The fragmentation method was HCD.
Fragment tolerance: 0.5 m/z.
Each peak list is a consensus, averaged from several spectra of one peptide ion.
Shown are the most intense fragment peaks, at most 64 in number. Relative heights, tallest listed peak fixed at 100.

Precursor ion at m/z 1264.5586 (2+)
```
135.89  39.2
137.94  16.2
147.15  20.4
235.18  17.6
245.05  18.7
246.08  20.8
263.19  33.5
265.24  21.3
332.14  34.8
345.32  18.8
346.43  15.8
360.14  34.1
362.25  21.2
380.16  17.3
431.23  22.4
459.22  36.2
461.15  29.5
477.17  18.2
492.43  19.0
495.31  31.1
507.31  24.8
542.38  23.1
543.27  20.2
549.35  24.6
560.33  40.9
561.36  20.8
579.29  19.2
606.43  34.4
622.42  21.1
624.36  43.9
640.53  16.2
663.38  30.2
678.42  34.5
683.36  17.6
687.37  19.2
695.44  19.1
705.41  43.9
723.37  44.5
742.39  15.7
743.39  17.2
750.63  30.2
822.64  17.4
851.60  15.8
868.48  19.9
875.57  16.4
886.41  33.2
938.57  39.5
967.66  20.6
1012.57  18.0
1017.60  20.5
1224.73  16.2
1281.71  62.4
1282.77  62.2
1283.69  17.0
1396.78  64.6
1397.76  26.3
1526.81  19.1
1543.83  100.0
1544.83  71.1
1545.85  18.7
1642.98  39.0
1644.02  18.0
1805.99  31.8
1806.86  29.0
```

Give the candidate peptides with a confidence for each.
* YTDDEVYVFDGGNDSTSNGFVVK	99%

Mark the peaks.
147.15	y1
265.24	b2
345.32	y3
362.25	b3-H2O
380.16	b3
477.17	b4-H2O
492.43	y4
495.31	b4
549.35	y5
624.36	b5
663.38	y6
695.44	a6
705.41	b6-H2O
723.37	b6
750.63	y7
851.60	y8
868.48	b7-H2O
886.41	b7
938.57	y9
967.66	b8-H2O
1017.60	y19^2
1224.73	y12
1281.71	y13
1282.77	y13 iso1
1396.78	y14
1397.76	y14 iso1
1526.81	y15-NH3
1543.83	y15
1544.83	y15 iso1
1642.98	y16
1644.02	y16 iso1
1805.99	y17
1806.86	y17 iso1